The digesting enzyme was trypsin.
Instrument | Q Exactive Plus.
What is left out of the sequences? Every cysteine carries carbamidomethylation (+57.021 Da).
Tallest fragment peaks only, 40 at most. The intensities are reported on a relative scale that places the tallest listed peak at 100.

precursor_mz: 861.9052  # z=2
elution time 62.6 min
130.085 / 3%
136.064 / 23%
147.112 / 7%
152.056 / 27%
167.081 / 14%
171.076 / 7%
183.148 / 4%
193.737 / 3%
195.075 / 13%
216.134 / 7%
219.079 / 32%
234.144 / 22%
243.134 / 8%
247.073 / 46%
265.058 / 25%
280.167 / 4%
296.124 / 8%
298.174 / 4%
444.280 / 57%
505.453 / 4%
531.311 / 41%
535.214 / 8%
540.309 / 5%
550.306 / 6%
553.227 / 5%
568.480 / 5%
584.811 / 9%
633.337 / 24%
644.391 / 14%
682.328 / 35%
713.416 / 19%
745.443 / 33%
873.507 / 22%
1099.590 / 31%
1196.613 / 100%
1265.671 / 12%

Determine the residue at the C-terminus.
Residue: lysine (K).

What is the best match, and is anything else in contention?
DMLPS[+79.9663]PEQTLSPLSK
Assignment confidence: secure

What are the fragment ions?
y1-NH3 = 130.085, y1 = 147.112, y2-H2O = 216.134, a2 = 219.079, y2 = 234.144, b2 = 247.073, internal PS[+79.9663] = 265.058, internal LSP-H2O = 280.167, internal LSP = 298.174, y4 = 444.280, y5 = 531.311, y10^2 = 550.306, y11-H3PO4^2 = 584.811, y12-H3PO4^2 = 633.337, y6 = 644.391, y12^2 = 682.328, y7 = 745.443, y8 = 873.507, y10 = 1099.590, y12-H3PO4 = 1265.671

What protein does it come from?
Cordon-bleu protein-like 1 (COBLL1, Q53SF7), residues 907 to 921.

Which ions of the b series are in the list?
b2.